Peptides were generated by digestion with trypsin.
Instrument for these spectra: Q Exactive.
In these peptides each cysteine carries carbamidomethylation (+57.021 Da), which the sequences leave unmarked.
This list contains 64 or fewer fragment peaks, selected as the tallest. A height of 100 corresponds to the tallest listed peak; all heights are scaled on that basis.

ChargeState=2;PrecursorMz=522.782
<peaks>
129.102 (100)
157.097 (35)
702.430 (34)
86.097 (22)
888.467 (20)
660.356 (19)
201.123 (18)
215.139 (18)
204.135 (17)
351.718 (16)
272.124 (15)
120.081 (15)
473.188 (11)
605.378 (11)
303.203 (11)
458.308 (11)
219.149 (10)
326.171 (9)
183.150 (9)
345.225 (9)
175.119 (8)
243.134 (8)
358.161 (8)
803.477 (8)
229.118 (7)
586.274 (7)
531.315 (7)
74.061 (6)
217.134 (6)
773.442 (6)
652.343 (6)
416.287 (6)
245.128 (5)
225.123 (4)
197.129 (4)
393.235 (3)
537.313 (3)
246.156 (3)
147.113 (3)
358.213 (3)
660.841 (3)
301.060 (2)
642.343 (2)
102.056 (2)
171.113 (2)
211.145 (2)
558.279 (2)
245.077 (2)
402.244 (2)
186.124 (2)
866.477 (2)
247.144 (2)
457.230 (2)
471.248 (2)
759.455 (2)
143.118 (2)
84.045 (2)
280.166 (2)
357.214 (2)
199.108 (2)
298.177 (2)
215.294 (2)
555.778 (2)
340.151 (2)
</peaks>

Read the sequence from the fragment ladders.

The precursor sits at m/z 522.782 with charge 2+, so the neutral mass is 1043.549 Da.

y ions read from the C-terminal end; the starting point is water plus a proton (19.018):
y1 147.113: +128.095 = K
y2 204.135: +57.022 = G
y3 303.203: +99.068 = V
y4 416.287: +113.084 = L/I
y5 531.315: +115.028 = D
y6 660.356: +129.041 = E
y7 773.442: +113.086 = L/I
y8 888.467: +115.025 = D
Mass difference, last y ion to MH+: 156.09 = a gap consistent with R, or G + V

From a start of one proton (1.007), the b ions read from the N-terminal end:
b? 157.097: +156.090 = a gap consistent with R, or G + V
b? 272.124: +115.027 = D

Partial sequence: (156.090 Da)DLEDLVGK. Read L as L or I.

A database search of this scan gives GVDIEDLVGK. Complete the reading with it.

- GV: calculated 156.090, observed 156.090
The whole peptide comes to 1043.550 Da, against 1043.549 measured.

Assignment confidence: 0.99
Annotated peaks:
mz,ion
84.045,immonium E-18
86.097,immonium L/I
102.056,immonium E
129.102,a2
147.113,y1
157.097,b2
186.124,y2-18
201.123,internal DI-28
204.135,y2
229.118,internal DI
245.077,internal ED
272.124,b3
303.203,y3
340.151,internal DIE-18
358.161,internal DIE
416.287,y4
457.230,internal VDIE
471.248,internal IEDL
473.188,internal DIED
531.315,y5
642.343,y6-18
660.356,y6
773.442,y7
888.467,y8
Looks chimeric with: ELTPFIVAR (2+, m/z 523.31): y1 175.119, b2 243.134, y2 246.156, y3 345.225, y4 458.308, y5 605.378, y6 702.430, y7 803.477